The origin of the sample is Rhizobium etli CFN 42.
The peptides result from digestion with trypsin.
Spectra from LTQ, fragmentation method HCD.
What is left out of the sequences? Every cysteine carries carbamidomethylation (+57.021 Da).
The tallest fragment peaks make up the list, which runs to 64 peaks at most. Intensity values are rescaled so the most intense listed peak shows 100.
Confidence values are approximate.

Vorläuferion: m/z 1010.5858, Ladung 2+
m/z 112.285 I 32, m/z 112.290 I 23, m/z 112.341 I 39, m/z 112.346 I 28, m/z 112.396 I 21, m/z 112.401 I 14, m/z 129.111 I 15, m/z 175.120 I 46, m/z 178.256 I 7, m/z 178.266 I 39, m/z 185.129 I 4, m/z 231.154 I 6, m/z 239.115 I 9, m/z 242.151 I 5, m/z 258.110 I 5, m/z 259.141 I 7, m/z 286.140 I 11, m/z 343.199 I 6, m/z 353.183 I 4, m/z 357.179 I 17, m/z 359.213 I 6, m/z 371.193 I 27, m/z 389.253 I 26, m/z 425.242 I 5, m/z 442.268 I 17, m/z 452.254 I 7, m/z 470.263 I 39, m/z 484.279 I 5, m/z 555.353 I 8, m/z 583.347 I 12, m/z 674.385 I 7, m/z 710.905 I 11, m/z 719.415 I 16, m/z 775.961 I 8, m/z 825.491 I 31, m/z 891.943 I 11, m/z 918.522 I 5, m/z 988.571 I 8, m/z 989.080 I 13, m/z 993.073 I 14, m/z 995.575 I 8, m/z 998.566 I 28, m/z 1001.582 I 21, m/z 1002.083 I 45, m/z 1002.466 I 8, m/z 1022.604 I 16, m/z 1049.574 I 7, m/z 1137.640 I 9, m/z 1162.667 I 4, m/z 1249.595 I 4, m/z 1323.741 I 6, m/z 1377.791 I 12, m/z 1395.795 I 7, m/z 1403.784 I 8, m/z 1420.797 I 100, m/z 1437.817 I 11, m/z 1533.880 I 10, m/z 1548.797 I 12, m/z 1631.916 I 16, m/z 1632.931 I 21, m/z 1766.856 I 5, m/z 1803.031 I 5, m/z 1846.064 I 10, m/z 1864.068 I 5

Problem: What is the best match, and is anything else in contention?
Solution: {"LAGEVIPSVRPNIGVEITR": 0.99}

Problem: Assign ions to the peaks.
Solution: 175.120 = y1 | 185.129 = b2 | 242.151 = b3 | 258.110 = internal AGE | 259.141 = y2-NH3 | 286.140 = internal GEV | 343.199 = a4 | 353.183 = b4-H2O | 357.179 = internal AGEV | 371.193 = b4 | 389.253 = y3 | 442.268 = a5 | 452.254 = b5-H2O | 470.263 = b5 | 555.353 = a6 | 583.347 = b6 | 674.385 = y6 | 710.905 = y13-NH3++ | 719.415 = y13++ | 775.961 = y14++ | 825.491 = y15++ | 918.522 = y17++ | 998.566 = y9 | 1001.582 = precursor-H2O++ | 1002.083 = precursor-H2O++ 13C | 1022.604 = b10 | 1137.640 = y10-NH3 | 1323.741 = y12-NH3 | 1420.797 = y13-NH3 | 1437.817 = y13 | 1533.880 = y14-NH3 | 1631.916 = b16 | 1632.931 = b16 13C | 1846.064 = b18